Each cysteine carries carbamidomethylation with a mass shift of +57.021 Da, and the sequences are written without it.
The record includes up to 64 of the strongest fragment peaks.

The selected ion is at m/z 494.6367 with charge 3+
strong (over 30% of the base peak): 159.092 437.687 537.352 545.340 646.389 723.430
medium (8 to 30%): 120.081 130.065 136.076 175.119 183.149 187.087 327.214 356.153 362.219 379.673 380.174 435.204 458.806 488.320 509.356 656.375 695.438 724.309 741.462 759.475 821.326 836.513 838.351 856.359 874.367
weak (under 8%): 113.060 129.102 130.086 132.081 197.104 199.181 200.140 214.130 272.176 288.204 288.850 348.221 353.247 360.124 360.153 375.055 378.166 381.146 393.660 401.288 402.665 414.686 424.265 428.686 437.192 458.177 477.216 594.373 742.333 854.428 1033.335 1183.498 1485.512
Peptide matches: {"GRIPLWLTGSLLR": 0.99}
PTMs: none | Precursor mass error: +0.3 ppm | Backbone bonds with an ion: 11 of 12 | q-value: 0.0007 | Protein: Retinoid isomerohydrolase (RPE65, Q28175) | Residues: 32-44
What each peak is:
159.092  immonium W
175.119  y1
197.104  b2-NH3
214.130  b2
288.204  y2
327.214  b3
362.219  b6++
401.288  y3
424.265  b4
488.320  y4
509.356  a5
537.352  b5
545.340  y5
646.389  y6
695.438  a6
723.430  b6
741.462  y7-H2O
759.475  y7
836.513  b7

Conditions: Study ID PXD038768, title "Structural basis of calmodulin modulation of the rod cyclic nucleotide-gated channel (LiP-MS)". The material is from Bos taurus. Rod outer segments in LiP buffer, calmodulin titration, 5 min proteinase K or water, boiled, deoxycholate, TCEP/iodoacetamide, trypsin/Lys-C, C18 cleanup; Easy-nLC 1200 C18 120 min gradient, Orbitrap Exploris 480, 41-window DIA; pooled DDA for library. Recorded for this sample: material: rod outer segment membranes. Proteins were subjected to digestion with trypsin. Instrument used: Orbitrap Exploris 480. Fragmentation used: HCD.